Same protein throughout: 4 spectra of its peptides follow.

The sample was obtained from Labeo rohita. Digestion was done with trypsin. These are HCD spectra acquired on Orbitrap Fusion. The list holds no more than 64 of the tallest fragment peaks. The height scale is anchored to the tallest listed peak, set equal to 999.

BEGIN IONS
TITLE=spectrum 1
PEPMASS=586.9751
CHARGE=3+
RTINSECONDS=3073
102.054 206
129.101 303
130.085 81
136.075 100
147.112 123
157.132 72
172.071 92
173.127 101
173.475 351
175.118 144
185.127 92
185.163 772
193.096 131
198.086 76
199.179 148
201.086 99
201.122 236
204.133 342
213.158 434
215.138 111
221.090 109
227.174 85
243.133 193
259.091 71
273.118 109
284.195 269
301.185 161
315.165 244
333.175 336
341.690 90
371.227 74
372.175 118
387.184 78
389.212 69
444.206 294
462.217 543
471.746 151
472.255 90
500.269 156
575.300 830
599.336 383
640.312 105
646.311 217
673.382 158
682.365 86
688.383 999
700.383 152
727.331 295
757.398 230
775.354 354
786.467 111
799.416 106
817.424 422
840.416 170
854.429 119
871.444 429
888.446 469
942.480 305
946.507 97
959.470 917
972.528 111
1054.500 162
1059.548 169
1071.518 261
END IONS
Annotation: {"y1": 147.11, "y2": 204.13, "y3": 333.18, "y4": 462.22, "y5": 575.30, "y6": 688.38, "y7": 817.42, "b3": 371.23, "b4": 500.27, "b5": 599.34, "b6": 700.38, "b7": 757.40, "b8": 871.44, "b9": 942.48, "b9++": 471.75, "b10": 1071.52, "y1-H2O": 129.10, "y1-NH3": 130.09, "y3-H2O": 315.17, "y4-H2O": 444.21, "y7-H2O": 799.42, "b6-H2O++": 341.69, "b10-NH3": 1054.50, "int GN": 172.07, "int LL-CO": 199.18, "int AE": 201.09, "int LE-CO": 215.14, "int LL": 227.17, "int LE": 243.13, "int EE": 259.09, "int TGN": 273.12, "int LEE": 372.18, "imm E": 102.05}
Proposed peptide: KLEEVTGNAELLEEGK
Confidence: 0.99
Likely co-fragmented peptide: LSGEITGLTPGK, 2+, precursor 586.83. Ions: b2 201.12, y3 301.19, b4 387.18, y7 673.38, y8 786.47, y10 972.53

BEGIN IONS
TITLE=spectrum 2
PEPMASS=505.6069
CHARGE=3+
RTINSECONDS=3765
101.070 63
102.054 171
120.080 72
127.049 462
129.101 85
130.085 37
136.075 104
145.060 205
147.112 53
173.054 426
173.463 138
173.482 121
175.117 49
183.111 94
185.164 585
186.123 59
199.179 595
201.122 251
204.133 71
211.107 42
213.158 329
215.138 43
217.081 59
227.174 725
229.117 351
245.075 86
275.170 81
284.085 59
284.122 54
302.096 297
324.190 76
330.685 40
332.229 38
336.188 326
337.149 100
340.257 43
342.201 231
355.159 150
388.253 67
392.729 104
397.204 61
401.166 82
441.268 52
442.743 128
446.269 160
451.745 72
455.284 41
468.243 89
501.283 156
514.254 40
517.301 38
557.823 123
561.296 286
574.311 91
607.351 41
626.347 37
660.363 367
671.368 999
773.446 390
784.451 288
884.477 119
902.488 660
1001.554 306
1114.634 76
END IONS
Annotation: {"y1": 147.11, "y3": 332.23, "y4": 446.27, "y5": 561.30, "y6": 660.36, "y6++": 330.69, "y7": 773.45, "y8": 902.49, "y8++": 451.75, "y9": 1001.55, "y9++": 501.28, "y10": 1114.63, "y10++": 557.82, "y11++": 607.35, "b2": 173.05, "b3": 302.10, "b4": 401.17, "y1-H2O": 129.10, "y1-NH3": 130.09, "y8-H2O": 884.48, "y8-H2O++": 442.74, "b3-H2O": 284.09, "a2": 145.06, "int EVL-H2O": 324.19, "int EVL": 342.20, "int EVLV": 441.27, "int LVEL": 455.28, "imm E": 102.05}
Proposed peptide: GDEVLVELVDNGKK
Confidence: 0.95

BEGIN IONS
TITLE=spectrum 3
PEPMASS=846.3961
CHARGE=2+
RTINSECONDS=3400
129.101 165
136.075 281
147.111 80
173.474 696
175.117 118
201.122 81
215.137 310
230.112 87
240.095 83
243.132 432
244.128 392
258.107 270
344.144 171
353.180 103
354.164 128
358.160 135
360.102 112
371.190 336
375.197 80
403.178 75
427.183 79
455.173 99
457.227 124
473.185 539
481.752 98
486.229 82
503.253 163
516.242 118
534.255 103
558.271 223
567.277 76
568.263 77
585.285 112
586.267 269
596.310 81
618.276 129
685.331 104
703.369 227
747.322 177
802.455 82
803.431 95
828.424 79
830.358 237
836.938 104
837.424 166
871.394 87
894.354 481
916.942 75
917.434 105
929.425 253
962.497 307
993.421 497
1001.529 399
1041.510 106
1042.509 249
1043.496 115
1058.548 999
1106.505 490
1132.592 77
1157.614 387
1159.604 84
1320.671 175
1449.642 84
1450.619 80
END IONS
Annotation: {"y1": 147.11, "y3": 375.20, "y4": 503.25, "y5": 618.28, "y6": 747.32, "y7": 894.35, "y8": 993.42, "y9": 1106.51, "y12": 1449.64, "b2": 243.13, "b3": 358.16, "b4": 473.19, "b5": 586.27, "y1-H2O": 129.10, "y2-NH3": 244.13, "y4-NH3": 486.23, "y7-CH4SO": 830.36, "y8-CH4SO": 929.43, "y9-CH4SO": 1042.51, "b4-H2O": 455.17, "b5-H2O": 568.26, "a2": 215.14, "a5": 558.27, "int DDI": 344.14, "int EDD": 360.10, "int DDIL": 457.23}
Proposed peptide: LEDDILVM[Oxidation]EDQNNK
Confidence: 0.99
Likely co-fragmented peptide: QELYVGPTQTSVNVR, 2+, precursor 845.94. Ions: y1 175.12, b2 258.11, b3 371.19, b4 534.26, y7 803.43, y9 1001.53, y10 1058.55, y11 1157.61, y12 1320.67

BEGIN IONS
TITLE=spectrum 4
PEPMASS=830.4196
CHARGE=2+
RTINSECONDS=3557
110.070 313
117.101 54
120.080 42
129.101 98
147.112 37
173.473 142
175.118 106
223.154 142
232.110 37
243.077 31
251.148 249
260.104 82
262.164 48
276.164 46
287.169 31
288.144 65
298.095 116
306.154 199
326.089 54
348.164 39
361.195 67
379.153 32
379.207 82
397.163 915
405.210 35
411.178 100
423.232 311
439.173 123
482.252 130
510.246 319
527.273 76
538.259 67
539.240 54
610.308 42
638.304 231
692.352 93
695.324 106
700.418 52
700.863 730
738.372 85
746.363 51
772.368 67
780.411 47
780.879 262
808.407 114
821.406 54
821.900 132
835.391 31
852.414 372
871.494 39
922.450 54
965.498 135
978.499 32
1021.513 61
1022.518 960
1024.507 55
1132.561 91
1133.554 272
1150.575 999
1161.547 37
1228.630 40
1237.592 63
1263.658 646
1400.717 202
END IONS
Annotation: {"y1": 175.12, "y2": 276.16, "y3": 423.23, "y4": 538.26, "y6": 738.37, "y7": 852.41, "y8": 965.50, "y9": 1022.52, "y10": 1150.58, "y11": 1263.66, "y12": 1400.72, "y12++": 700.86, "y13++": 780.88, "b2": 260.10, "b3": 397.16, "b4": 510.25, "b5": 638.30, "b6": 695.32, "b7": 808.41, "b8": 922.45, "b9": 1021.51, "b11": 1237.59, "y7-NH3": 835.39, "y10-H2O": 1132.56, "y10-NH3": 1133.55, "y12-NH3++": 692.35, "y13-NH3++": 772.37, "b3-H2O": 379.15, "a2": 232.11, "a4": 482.25, "a5": 610.31, "a7": 780.41, "precursor-H2O++": 821.41, "precursor-NH3++": 821.90, "int HL-CO": 223.15, "int HL": 251.15, "int C[Carbamidomethyl]H": 298.10, "int HLQ": 379.21, "int C[Carbamidomethyl]HL": 411.18, "int C[Carbamidomethyl]HLQ": 539.24, "imm H": 110.07, "imm F": 120.08}
Proposed peptide: VC[Carbamidomethyl]HLQGINVTDFTR
Confidence: 0.99

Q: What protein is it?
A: Myosin-11-like isoform X1 (ROHU_015601, A0A498NNZ3).